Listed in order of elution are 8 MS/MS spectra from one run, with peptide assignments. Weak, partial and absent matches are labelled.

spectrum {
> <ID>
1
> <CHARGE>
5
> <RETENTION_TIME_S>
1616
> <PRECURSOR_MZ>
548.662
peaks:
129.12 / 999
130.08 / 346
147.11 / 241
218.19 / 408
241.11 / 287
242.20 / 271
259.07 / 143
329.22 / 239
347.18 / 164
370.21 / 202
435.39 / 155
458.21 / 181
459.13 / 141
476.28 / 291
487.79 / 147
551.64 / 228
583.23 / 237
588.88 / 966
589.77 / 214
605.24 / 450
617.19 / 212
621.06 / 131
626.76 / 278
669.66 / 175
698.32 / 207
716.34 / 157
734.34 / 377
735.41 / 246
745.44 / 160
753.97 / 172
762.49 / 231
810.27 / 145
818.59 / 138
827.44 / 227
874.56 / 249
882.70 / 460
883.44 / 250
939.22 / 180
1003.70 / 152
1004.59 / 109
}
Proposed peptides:
#1 LKQMEDEKNSFREQLEEEEEAK, almost certain, 99%
Modified residues: none
Chemical formula: C114H183N31O45S
Matched intensity: 55%
Backbone bonds with an ion: 11 of 21
Order not fixed by the main ion series: L1-Q3, M4-R12
Peak labels: {"129.12": "y1-H2O", "588.88": "b14^3", "882.70": "b14^2", "605.24": "y5", "218.19": "y2", "734.34": "y6", "476.28": "y4", "147.11": "y1", "329.22": "y3-H2O", "370.21": "b3", "939.22": "b15^2", "669.66": "b16^3", "753.97": "b12^2", "347.18": "y3", "716.34": "y6-H2O", "1003.70": "b16^2", "818.59": "b13^2"}

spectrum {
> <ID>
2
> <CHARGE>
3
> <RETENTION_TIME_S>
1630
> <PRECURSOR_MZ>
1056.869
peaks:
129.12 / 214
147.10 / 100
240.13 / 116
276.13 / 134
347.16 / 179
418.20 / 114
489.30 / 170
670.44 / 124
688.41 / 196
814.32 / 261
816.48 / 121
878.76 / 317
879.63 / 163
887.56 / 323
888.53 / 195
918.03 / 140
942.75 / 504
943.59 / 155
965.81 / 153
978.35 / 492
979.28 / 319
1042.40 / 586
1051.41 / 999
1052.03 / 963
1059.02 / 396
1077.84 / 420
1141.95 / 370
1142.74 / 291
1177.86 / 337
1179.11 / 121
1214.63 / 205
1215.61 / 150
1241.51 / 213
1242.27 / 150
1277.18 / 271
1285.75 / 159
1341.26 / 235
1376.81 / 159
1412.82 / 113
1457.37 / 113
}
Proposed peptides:
#1 KQVEEAERLKQSAEEQAQAQAQAQAAAEK, almost certain, 99%
Modified residues: none
Chemical formula: C130H218N42O50
Matched intensity: 54%
Backbone bonds with an ion: 13 of 28
Order not fixed by the main ion series: K1-E15, A23-Q24
Peak labels: {"1042.40": "b18^2", "942.75": "b16^2", "978.35": "b17^2", "1077.84": "b19^2", "1141.95": "b20^2", "887.56": "y9", "878.76": "b15^2", "814.32": "b7 or b14^2", "129.12": "b2^2 or y1-H2O", "1241.51": "b22^2", "1214.63": "y12", "688.41": "y7", "888.53": "y9 M+1", "347.16": "y3", "489.30": "y5", "1285.75": "y13", "1215.61": "y12 M+1", "918.03": "b25^3", "276.13": "y2", "670.44": "b11^2 or y7-H2O", "816.48": "y8", "240.13": "b2-NH3", "418.20": "y4", "147.10": "y1"}

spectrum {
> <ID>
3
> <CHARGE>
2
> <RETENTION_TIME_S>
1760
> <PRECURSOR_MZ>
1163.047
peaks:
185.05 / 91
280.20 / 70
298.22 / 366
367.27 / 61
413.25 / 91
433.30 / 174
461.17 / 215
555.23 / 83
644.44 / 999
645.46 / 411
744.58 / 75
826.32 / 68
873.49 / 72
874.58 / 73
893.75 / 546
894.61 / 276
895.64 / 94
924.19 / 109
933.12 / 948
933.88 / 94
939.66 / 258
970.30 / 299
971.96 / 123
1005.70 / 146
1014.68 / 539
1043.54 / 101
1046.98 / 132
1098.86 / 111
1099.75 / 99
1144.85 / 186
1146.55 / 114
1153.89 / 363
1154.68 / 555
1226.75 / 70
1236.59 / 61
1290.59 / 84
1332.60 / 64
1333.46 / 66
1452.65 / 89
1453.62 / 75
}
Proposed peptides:
#1 SPIYPLSDSETSACRYPSHSK, highly likely, 90%
Modified residues: none
Chemical formula: C100H153N27O35S
Matched intensity: 41%
Backbone bonds with an ion: 7 of 20
Order not fixed by the main ion series: S1-P2, P5-D8, S9-E10, T11-C14, R15-Y16, P17-K21
Peak labels: {"933.12": "y17^2", "1014.68": "y18^2", "298.22": "b3", "1153.89": "precursor-H2O^2", "461.17": "b4", "433.30": "a4", "1005.70": "y18-H2O^2", "924.19": "y17-H2O^2", "185.05": "b2", "1452.65": "y13", "555.23": "y5", "1453.62": "y13 M+1", "874.58": "y7", "873.49": "b8", "280.20": "b3-H2O", "1236.59": "y11"}

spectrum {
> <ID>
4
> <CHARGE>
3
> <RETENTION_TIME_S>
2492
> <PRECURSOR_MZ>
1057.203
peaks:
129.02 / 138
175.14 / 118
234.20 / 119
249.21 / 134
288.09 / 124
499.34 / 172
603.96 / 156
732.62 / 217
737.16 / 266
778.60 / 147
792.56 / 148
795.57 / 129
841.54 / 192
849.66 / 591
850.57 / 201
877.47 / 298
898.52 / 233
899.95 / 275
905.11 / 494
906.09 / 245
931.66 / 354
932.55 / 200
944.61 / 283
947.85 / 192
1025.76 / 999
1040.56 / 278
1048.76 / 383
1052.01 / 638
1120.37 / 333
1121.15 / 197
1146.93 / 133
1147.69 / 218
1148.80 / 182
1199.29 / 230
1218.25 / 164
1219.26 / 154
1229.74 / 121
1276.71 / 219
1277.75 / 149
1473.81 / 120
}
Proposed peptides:
#1 KRNQPTLANTSENENPVETDPTVTSLVSK, highly likely, 90%
Modified residues: none
Chemical formula: C132H221N39O51
Matched intensity: 33%
Backbone bonds with an ion: 6 of 28
Order not fixed by the main ion series: K1-E14, P16-V17, T19-D20, P21-V27, S28-K29
Peak labels: {"849.66": "b15^2", "931.66": "y9", "1120.37": "b20^2", "737.16": "y14^2", "1276.71": "y12", "1147.69": "y11", "932.55": "y9 M+1", "947.85": "b17^2", "1148.80": "y11 M+1", "499.34": "a4", "1277.75": "y12 M+1", "792.56": "b14^2", "129.02": "y1-H2O", "234.20": "y2"}

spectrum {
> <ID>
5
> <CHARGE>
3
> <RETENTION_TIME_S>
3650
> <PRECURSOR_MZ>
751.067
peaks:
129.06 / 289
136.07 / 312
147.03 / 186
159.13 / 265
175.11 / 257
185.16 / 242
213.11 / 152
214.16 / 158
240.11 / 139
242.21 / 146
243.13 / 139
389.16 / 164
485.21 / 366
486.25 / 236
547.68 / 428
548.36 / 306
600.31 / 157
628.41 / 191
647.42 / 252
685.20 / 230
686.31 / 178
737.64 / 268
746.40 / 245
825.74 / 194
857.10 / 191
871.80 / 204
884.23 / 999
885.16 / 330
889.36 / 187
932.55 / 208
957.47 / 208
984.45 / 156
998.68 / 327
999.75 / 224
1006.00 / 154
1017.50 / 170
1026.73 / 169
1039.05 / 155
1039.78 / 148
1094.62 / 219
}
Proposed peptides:
#1 VRQEQLELTLGRVEDFYR, highly likely, 90%
Modified residues: none
Chemical formula: C99H159N29O31
Matched intensity: 35%
Backbone bonds with an ion: 8 of 17
Order not fixed by the main ion series: V1-R2, Q3-E7, T9-G11, R12-E14
Peak labels: {"884.23": "b15^2", "485.21": "y3", "998.68": "y16^2", "136.07": "imm. Y", "175.11": "y1", "685.20": "y11^2", "957.47": "b16^2", "628.41": "y10^2", "600.31": "y4", "984.45": "y7", "1039.05": "b17^2"}

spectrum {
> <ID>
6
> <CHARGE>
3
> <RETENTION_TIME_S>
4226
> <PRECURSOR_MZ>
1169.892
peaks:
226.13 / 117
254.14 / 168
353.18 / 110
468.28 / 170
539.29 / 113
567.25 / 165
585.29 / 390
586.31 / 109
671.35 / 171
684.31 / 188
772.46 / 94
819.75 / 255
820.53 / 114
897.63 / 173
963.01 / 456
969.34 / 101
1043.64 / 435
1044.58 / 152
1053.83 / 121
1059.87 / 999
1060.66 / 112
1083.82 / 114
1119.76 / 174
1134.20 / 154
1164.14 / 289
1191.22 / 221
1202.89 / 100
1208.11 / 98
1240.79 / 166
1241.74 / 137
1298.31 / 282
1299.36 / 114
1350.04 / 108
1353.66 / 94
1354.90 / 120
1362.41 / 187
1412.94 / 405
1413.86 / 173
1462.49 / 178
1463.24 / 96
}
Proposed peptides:
#1 ESDPGVVTQDVNTTTAVLQNENEYMTPVRDGK, highly likely, 90%
Modified residues: none
Chemical formula: C146H235N41O57S
Matched intensity: 56%
Backbone bonds with an ion: 12 of 31
Order not fixed by the main ion series: E1-D3, P4-V6, T14-V17, L18-M25, P27-K32
Peak labels: {"1059.87": "y29^3", "1412.94": "y25^2", "585.29": "b6", "1164.14": "precursor-H2O^3", "1298.31": "y23^2", "1191.22": "y21^2", "684.31": "b7", "1362.41": "y24^2", "1462.49": "y26^2", "897.63": "y15^2", "671.35": "y6", "468.28": "b5-H2O", "1240.79": "y22^2", "567.25": "b6-H2O", "1134.20": "y20^2", "1083.82": "y19^2", "586.31": "b6 M+1", "772.46": "y7"}

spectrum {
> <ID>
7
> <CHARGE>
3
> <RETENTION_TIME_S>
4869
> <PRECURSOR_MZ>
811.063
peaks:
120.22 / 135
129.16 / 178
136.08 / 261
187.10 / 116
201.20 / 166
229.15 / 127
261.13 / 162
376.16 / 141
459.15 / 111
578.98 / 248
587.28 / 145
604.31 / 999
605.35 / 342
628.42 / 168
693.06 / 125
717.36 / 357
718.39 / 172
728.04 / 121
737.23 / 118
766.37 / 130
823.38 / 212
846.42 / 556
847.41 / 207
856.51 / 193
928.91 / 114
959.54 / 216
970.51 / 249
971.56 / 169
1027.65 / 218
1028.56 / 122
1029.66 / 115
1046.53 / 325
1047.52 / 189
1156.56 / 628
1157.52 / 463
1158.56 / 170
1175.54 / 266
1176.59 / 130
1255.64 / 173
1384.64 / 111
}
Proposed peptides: unknown

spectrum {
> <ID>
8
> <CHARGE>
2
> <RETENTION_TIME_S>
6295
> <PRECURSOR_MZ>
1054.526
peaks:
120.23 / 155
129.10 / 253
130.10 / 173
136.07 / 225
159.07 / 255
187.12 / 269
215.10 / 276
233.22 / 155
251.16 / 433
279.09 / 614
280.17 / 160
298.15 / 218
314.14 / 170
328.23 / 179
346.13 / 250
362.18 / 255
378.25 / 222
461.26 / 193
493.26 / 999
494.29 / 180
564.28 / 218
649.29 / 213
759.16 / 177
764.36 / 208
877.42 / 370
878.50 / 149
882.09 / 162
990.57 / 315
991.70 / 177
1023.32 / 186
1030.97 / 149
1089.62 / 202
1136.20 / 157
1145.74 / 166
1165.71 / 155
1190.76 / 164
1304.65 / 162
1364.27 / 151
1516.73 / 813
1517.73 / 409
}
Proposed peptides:
#1 MFVDVPDNTVILDEMTLR, almost certain, 99%
Modified residues: none
Chemical formula: C92H150N22O30S2
Matched intensity: 60%
Backbone bonds with an ion: 11 of 17
Order not fixed by the main ion series: M1-F2, P6-D7, E14-R18
Peak labels: {"493.26": "b4", "1516.73": "y13", "279.09": "b2", "251.16": "a2", "1517.73": "y13 M+1", "877.42": "y7", "990.57": "y8", "378.25": "b3", "564.28": "a5", "649.29": "y5", "764.36": "y6", "1089.62": "y9", "494.29": "b4 M+1", "759.16": "y13^2", "991.70": "y8 M+1", "1190.76": "y10", "1304.65": "y11", "120.23": "imm. F", "878.50": "y7 M+1"}

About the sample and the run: The specimen is from Mus musculus. The sample: strain: TX1072 female embryonic stem cell line or derived clone; material: embryonic stem cell nuclear extract; extract: anti-FLAG immunoprecipitation, on-bead digest. The enzyme used for digestion was trypsin. Data were collected with HCD fragmentation on Orbitrap Fusion. Fragments were measured at unit resolution, so match them within 0.5 m/z.